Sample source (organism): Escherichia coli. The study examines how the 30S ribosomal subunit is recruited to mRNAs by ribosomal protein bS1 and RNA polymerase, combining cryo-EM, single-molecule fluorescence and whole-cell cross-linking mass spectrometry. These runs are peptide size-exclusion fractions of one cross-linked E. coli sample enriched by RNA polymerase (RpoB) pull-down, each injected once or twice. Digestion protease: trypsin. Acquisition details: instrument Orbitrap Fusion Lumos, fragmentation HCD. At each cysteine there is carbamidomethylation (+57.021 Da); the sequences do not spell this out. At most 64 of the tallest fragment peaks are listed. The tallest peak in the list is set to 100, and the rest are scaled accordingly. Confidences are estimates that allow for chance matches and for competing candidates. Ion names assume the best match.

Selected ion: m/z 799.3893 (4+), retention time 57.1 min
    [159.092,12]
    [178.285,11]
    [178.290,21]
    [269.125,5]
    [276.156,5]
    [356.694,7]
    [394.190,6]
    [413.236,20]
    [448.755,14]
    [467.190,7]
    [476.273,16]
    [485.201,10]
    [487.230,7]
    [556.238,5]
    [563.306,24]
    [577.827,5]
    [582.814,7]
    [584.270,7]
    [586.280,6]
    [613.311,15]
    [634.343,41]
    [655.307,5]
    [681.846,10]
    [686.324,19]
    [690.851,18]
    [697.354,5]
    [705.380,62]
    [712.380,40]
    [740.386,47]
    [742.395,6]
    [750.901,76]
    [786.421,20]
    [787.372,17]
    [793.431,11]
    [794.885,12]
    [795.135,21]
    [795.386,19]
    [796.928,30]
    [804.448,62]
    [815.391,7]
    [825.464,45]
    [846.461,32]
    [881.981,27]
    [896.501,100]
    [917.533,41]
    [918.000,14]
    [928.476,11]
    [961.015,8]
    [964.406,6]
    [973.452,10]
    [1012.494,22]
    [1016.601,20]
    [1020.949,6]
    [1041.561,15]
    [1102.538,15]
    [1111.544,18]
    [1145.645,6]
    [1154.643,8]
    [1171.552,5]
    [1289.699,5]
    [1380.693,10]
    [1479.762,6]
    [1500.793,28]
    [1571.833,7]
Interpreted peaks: 686.324 is y6; 787.372 is y7; 394.190 is y7++; 973.452 is y8; 487.230 is y8++; 1171.552 is y10; 586.280 is y10++; 964.406 is y17++; 1020.949 is y18++; 815.391 is b7; 928.476 is b8; 1041.561 is b9; 1154.643 is b10; 577.827 is b10++; 846.461 is b15++; 1012.494 is b18++; 1111.544 is b20++; 1102.538 is b20-H2O++; 794.885 is prec-H2O++++; 795.135 is prec-NH3++++; 159.092 is imm(W); 795.386 is prec-NH3++++ isotope
Proposed sequence: SLLRDDDILILTADHGCDPTWTGTDHTR - probable, 90%
Mods: only the fixed ones; Calculated mass: 3193.5098 Da; Bond coverage: 10 of 27; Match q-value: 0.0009; Protein's organism: Escherichia coli; Neutral mass: 3193.528 Da; Peptide ends: one end was not made by the enzyme; Order not fixed by the main ion series: S1-D7, T12-H15, G16-D18, P19-T20, G23-R28